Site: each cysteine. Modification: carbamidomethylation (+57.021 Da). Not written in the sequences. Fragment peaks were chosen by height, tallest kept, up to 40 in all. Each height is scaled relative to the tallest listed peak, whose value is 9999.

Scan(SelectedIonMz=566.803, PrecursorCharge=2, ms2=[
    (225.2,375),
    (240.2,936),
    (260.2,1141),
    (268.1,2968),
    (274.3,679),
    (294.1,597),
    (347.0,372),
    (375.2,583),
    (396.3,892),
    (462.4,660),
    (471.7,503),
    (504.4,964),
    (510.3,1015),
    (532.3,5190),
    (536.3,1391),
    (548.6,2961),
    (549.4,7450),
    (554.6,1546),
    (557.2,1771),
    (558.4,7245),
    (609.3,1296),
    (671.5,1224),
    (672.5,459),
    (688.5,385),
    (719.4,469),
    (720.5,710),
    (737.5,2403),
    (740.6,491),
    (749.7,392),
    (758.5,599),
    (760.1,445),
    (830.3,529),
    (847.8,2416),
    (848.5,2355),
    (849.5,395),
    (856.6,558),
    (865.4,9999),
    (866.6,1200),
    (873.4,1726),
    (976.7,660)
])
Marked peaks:
y2: 260.2
y3: 375.2
y4: 462.4
y5: 609.3
y6: 737.5
y7: 865.4
b2: 268.1
b3: 396.3
b5: 671.5
b6: 758.5
b7: 873.4
y6-H2O: 719.4
y6-NH3: 720.5
y7-NH3: 848.5
a2: 240.2
b5 iso1: 672.5
y7-NH3 iso1: 849.5
y7 iso1: 866.6
Possible peptides:
#1 (+26)-IQQQFSDLK, more likely than not

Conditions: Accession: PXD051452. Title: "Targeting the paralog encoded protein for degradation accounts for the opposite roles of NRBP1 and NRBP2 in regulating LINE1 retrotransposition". The specimen is from Homo sapiens. The sample: strain: MCF-7; material: cells; extract: immunoprecipitate, in-gel trypsin digest. Cleavage enzyme: trypsin. Fragment m/z values are accurate only to about 0.5.